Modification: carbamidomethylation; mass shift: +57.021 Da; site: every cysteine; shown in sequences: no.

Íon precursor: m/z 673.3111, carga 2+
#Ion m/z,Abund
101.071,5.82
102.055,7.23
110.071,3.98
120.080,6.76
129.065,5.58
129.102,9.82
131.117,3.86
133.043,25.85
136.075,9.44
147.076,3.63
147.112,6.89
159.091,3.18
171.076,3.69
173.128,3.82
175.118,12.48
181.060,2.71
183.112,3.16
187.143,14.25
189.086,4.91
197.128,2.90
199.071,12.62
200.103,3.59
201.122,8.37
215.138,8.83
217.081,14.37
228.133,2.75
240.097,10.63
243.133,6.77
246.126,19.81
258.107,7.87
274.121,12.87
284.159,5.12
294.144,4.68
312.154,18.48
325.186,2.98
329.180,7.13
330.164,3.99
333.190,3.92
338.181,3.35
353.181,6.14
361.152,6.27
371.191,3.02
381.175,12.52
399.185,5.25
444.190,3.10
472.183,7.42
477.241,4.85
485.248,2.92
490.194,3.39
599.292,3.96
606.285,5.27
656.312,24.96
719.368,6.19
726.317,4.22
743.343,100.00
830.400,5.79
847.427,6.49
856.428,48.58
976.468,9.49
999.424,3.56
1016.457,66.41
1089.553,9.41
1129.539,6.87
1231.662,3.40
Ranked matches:
#1 ESICISGNFYR, probability 0.99
Elemental formula: C58H88N16O19S
Calculated monoisotopic mass: 1344.6132 Da
Error: -4.2 ppm
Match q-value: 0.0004
Source protein: Large ribosomal subunit protein uL13 (LOC116306645, A0A6P8IZI8)
Matched peaks: 743.343 y6; 1016.457 y8; 856.428 y7; 133.043 immonium C(cam); 656.312 y5; 246.126 int IC-28; 312.154 b3-18; 217.081 b2; 274.121 int IC; 199.071 b2-18; 175.118 y1; 136.075 immonium Y; 201.122 int SI; 472.183 b4-18; 102.055 a1; 1129.539 y9; 120.080 immonium F; 361.152 int SIC; 189.086 a2; 726.317 y6-17; 330.164 b3; 599.292 y4; 173.128 int SI-28; 999.424 y8-17; 490.194 b4; 338.181 y2; 183.112 int SI-18; 485.248 y3

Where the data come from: The material is from Actinia fragacea. Sample details: extract: SDT buffer protein extract, trypsin digest. Proteins were subjected to digestion with trypsin. Instrument | Q Exactive HF.